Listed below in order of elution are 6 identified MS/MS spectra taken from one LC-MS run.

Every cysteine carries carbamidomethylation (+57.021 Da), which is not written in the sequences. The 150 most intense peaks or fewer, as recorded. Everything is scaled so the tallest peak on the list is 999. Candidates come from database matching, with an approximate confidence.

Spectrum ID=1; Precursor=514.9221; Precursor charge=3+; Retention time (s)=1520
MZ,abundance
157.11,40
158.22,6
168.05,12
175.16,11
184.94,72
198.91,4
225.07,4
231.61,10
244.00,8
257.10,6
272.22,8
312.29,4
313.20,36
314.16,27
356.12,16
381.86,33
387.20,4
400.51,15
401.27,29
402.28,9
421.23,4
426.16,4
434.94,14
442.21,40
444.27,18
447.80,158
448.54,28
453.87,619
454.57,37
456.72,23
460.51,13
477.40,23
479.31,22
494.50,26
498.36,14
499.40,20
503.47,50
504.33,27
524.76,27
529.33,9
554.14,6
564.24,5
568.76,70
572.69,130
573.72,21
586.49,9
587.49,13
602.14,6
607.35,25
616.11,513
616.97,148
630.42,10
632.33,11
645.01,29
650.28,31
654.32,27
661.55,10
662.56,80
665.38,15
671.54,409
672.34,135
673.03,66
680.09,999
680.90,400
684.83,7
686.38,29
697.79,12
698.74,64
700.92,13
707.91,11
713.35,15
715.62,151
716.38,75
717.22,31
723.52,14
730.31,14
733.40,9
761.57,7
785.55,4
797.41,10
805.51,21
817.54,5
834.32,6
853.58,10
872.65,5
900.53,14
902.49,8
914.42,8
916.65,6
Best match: [Gln->pyro-Glu]-QVTGEMTPPLHGHR, probability 90%
Intensity explained: 22%; Residues whose order the peaks leave open: Q1-R14
Fragment assignments: 453.87 = b9-H2O++, 616.11 = y11++ or b12++

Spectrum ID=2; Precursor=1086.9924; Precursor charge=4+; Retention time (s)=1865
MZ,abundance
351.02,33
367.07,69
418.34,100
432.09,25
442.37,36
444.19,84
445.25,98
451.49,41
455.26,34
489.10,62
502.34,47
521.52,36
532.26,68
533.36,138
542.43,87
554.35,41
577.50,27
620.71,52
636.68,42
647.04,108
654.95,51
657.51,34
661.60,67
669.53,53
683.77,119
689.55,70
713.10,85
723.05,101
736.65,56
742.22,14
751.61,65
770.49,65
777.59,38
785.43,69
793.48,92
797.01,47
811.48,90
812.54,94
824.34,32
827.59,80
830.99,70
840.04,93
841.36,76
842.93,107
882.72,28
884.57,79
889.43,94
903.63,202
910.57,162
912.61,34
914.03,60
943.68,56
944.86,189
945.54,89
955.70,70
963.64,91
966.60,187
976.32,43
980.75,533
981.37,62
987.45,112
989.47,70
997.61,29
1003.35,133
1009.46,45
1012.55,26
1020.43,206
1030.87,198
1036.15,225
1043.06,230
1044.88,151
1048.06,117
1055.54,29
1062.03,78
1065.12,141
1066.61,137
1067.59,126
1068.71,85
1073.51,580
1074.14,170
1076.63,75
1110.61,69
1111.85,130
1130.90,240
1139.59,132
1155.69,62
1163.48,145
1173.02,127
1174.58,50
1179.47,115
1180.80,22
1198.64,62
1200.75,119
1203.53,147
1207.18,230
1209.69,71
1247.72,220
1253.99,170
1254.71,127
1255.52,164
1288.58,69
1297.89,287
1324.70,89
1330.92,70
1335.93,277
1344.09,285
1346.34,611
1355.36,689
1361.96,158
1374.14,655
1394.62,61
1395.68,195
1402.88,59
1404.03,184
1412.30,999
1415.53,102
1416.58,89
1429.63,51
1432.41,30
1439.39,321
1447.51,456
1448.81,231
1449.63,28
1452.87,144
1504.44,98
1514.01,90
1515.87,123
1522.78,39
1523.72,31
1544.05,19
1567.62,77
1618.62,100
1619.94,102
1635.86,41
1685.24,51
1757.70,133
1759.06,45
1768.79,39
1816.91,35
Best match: LILDVEKTPTPLMANDSTETSEAGEEEEDHEGDSENKER, probability 90%
Intensity explained: 26%; Residues whose order the peaks leave open: L1-D4, E6-K7, P9-T10, P11-M13, D16-S17, E19-S21, G24-E27, H30-R39
Fragment assignments: 455.26 = b4, 554.35 = b5, 723.05 = y12++, 793.48 = b7-H2O, 811.48 = b7, 912.61 = b8, 944.86 = y16++, 980.75 = y17++, 1044.88 = y18++, 1110.61 = b10, 1200.75 = y10, 1203.53 = y21++, 1253.99 = y22++, 1297.89 = y23++ or y35+++, 1355.36 = y24++, 1412.30 = y25++, 1447.51 = y26++, 1515.87 = b28++, 1522.78 = b14, 1523.72 = b14 isotope, 1618.62 = y29++, 1619.94 = b15-NH3

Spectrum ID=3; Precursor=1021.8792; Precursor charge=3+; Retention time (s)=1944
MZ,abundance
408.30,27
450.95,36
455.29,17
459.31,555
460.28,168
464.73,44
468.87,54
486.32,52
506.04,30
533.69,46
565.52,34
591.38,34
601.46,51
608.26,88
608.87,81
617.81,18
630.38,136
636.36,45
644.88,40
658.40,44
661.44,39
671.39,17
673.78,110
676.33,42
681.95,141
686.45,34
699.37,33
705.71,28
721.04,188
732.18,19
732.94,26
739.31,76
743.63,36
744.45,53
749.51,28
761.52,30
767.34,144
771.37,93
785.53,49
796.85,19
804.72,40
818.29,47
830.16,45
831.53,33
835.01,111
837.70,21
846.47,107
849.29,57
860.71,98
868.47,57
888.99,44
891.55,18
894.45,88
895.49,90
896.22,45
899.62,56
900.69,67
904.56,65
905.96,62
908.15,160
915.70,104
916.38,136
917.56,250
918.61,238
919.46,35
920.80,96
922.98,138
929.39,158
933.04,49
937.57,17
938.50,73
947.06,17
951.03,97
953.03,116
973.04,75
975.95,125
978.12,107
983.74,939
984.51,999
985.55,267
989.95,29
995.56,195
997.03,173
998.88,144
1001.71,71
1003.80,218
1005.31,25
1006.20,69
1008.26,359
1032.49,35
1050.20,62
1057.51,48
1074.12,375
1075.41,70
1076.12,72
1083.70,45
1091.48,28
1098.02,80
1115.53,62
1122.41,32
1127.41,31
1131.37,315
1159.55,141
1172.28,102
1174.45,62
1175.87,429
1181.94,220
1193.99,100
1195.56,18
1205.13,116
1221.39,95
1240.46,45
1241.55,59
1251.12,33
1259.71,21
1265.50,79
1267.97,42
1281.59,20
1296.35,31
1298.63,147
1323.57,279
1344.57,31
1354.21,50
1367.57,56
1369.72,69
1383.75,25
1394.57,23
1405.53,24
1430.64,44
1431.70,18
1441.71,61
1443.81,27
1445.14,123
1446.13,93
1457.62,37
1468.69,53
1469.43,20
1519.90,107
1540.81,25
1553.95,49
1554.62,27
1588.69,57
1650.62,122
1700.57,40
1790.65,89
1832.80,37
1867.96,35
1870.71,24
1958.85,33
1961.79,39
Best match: DGMQKRPGTLSPQPLLSPQDPAALSFRR, probability 90%
Intensity explained: 19%; Residues whose order the peaks leave open: G2-G8, T9-L16, S17-Q19, P21-A22, L24-R27
Fragment assignments: 459.31 = y8++, 749.51 = y6, 860.71 = b16++, 899.62 = y8-H2O, 917.56 = y8, 983.74 = y27+++, 1032.49 = y9, 1074.12 = b20++, 1098.02 = y20++, 1193.99 = b23++, 1344.57 = y12, 1445.14 = b27++

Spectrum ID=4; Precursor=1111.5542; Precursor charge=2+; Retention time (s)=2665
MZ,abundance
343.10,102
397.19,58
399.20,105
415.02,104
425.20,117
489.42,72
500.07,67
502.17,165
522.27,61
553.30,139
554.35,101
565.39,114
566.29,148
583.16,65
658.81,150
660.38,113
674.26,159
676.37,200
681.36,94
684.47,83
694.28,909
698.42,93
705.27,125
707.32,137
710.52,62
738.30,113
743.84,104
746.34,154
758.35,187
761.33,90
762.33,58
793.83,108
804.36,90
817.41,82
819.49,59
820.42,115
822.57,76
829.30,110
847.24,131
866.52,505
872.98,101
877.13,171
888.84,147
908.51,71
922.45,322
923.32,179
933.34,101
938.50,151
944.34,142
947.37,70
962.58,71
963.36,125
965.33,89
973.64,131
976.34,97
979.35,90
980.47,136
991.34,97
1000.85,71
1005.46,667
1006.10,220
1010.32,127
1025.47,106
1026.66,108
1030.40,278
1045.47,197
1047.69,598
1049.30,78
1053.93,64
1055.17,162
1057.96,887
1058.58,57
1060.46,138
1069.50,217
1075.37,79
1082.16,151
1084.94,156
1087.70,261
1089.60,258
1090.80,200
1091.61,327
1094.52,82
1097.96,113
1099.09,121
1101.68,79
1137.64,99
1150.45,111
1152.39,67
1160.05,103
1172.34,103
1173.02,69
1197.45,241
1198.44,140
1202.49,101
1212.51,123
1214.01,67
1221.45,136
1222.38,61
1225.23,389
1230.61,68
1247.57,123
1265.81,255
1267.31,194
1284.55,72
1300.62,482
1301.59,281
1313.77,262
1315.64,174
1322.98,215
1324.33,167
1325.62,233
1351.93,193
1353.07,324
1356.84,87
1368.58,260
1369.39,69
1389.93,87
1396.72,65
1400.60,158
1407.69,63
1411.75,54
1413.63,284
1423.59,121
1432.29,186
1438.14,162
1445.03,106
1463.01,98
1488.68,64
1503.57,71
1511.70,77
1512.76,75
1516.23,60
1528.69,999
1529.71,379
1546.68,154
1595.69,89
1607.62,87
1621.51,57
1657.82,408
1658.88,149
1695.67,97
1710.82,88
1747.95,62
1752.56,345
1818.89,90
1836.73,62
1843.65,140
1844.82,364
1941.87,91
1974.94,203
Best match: VISGILTQGRCDIDEWMTK, probability 99%
Intensity explained: 27%; Residues whose order the peaks leave open: V1-I2, S3-I5, L6-T7, Q8-R10, C11-D12, W16-M17, T18-K19
Fragment assignments: 565.39 = b6-H2O or y4, 684.47 = b7, 694.28 = y5, 922.45 = y7, 923.32 = y7 isotope, 1005.46 = y17++, 1025.47 = b10, 1197.45 = y9, 1198.44 = y9 isotope, 1300.62 = b12, 1301.59 = b12 isotope, 1396.72 = b13-NH3, 1413.63 = b13, 1511.70 = b14-NH3, 1512.76 = b14-NH3 isotope, 1528.69 = b14, 1529.71 = b14 isotope, 1657.82 = b15, 1658.88 = b15 isotope, 1752.56 = y14, 1974.94 = b17

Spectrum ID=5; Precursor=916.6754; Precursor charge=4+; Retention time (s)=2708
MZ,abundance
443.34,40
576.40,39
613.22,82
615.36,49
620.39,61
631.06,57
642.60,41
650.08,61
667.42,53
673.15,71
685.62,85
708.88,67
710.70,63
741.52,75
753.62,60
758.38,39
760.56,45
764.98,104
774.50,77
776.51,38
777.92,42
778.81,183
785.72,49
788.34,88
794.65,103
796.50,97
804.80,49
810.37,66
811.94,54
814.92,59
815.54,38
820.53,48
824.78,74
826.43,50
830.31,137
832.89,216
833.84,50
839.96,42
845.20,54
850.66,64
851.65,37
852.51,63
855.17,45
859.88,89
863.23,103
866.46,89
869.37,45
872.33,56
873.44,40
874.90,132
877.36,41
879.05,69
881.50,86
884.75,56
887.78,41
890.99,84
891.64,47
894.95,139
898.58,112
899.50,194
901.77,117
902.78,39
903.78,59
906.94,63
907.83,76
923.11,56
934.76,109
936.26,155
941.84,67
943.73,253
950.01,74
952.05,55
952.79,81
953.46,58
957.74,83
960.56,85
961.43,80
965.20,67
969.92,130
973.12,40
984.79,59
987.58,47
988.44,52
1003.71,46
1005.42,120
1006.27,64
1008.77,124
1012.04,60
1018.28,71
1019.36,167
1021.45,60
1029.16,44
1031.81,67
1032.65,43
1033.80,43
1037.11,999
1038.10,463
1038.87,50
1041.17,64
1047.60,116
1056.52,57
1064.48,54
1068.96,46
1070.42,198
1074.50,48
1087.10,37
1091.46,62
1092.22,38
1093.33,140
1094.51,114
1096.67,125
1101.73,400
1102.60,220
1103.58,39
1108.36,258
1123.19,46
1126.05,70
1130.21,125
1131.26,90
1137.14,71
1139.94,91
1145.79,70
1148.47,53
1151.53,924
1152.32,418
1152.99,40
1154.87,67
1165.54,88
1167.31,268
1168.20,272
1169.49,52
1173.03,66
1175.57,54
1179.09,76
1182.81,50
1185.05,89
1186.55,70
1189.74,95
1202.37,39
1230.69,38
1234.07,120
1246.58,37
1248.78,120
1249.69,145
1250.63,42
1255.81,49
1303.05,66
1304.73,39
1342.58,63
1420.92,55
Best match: VLEDVGKTTPQYMEGMEQVFEQCQQFEEKR, probability 90%
Intensity explained: 27%; Residues whose order the peaks leave open: V1-E3, D4-G6, T8-Q11, M16-Q18, F20-R30
Fragment assignments: 613.22 = b6, 741.52 = b7, 764.98 = y11++, 796.50 = b14++, 832.89 = y19+++, 881.50 = b16-H2O++, 1008.77 = y15++, 1019.36 = b18++, 1037.11 = y16++, 1101.73 = y17++, 1108.36 = y27+++, 1151.53 = y28+++ or b11-NH3, 1167.31 = y18++, 1248.78 = y19++

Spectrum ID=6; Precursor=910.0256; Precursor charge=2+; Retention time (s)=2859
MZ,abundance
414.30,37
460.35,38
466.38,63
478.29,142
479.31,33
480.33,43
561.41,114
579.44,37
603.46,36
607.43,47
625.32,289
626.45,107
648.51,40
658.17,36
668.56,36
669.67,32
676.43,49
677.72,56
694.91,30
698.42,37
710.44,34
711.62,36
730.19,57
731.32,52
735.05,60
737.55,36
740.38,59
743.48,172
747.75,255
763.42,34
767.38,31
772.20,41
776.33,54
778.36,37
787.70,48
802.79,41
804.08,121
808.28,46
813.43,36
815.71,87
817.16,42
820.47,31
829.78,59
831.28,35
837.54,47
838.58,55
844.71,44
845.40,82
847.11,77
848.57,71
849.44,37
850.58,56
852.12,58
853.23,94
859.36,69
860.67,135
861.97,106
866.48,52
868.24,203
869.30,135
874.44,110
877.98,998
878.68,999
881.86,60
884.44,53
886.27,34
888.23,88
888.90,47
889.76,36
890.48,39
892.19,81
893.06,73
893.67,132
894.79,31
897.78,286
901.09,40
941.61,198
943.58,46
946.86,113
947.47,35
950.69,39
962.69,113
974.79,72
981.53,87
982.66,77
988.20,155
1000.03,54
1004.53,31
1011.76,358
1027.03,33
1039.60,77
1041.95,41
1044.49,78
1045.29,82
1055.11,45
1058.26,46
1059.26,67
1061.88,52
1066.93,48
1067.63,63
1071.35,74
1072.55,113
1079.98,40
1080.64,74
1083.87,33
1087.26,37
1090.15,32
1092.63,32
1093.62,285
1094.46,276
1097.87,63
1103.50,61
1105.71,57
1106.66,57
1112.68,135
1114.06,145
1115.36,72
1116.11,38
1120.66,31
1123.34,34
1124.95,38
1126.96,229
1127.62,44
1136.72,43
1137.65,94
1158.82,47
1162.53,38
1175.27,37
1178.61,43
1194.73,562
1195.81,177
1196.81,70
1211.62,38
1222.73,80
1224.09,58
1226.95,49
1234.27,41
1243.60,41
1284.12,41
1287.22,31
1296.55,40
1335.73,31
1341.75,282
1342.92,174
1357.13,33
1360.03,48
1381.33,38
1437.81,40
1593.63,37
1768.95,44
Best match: VLGLTLLQKLDFPSM[Oxidation]K, probability 90%
Intensity explained: 19%; Residues whose order the peaks leave open: G3-T5, P13-K16
Fragment assignments: 466.38 = b5-H2O, 478.29 = y4, 479.31 = y4 isotope, 579.44 = b6-H2O, 625.32 = y5, 626.45 = y5 isotope, 710.44 = b7, 740.38 = y6, 804.08 = y14++, 820.47 = b8-H2O, 838.58 = b8, 853.23 = y7, 860.67 = y15++, 981.53 = y8, 1194.73 = b11, 1195.81 = b11 isotope, 1222.73 = y10, 1335.73 = y11, 1341.75 = b12, 1342.92 = b12 isotope

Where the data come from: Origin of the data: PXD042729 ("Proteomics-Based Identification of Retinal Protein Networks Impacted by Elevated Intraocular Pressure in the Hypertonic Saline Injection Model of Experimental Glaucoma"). Origin (species): Rattus norvegicus. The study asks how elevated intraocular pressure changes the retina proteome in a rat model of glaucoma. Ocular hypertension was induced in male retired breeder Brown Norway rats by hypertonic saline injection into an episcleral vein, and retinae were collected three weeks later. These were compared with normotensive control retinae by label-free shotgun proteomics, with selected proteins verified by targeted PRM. Conditions of this sample: strain: Brown Norway; material: retina; health: ocular hypertension; treatment: hypertonic saline episcleral vein injection; time: 3 weeks after ocular hypertension. Digestion protease: trypsin. MS used: LTQ Orbitrap Velos. Low-resolution MS/MS; allow 0.5 m/z on fragment masses.